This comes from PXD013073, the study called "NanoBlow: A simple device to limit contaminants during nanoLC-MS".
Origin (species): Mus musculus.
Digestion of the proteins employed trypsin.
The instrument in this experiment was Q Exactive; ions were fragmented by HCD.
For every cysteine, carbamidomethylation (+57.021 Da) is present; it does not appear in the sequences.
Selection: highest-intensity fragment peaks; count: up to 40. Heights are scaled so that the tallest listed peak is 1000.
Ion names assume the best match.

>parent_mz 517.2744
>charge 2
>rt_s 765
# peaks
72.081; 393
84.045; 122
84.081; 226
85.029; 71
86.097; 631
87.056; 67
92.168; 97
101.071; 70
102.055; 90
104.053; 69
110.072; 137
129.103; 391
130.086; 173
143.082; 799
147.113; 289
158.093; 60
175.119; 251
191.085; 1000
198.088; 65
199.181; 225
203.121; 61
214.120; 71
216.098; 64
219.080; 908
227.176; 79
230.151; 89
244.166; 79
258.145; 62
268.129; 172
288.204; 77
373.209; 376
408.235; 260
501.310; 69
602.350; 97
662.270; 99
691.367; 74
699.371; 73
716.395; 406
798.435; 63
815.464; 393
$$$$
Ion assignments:
- imm(V), 72.081
- imm(E-H2O), 84.045
- imm(K-NH3), 84.081
- imm(N), 87.056
- imm(E), 102.055
- imm(M), 104.053
- y1-H2O, 129.103
- y1-NH3, 130.086
- y1, 147.113
- a2, 191.085
- NT-H2O internal, 198.088
- VN internal, 214.120
- NT internal, 216.098
- b2, 219.080
- TK internal, 230.151
- y2-H2O, 258.145
- y3, 373.209
- y7++, 408.235
- y5, 602.350
- y6-NH3, 699.371
- y6, 716.395
- y7-NH3, 798.435
- y7, 815.464
Sequence: SMVNTKPEK
Estimated probability: 99%
Theoretical neutral mass: 1032.5274 Da; Precursor mass error: +6.6 ppm; Explained intensity: 65%; Bond coverage: 5 of 8; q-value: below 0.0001; Protein: Hsp90 co-chaperone Cdc37 (Cdc37, Q61081); Precursor neutral mass: 1032.534 Da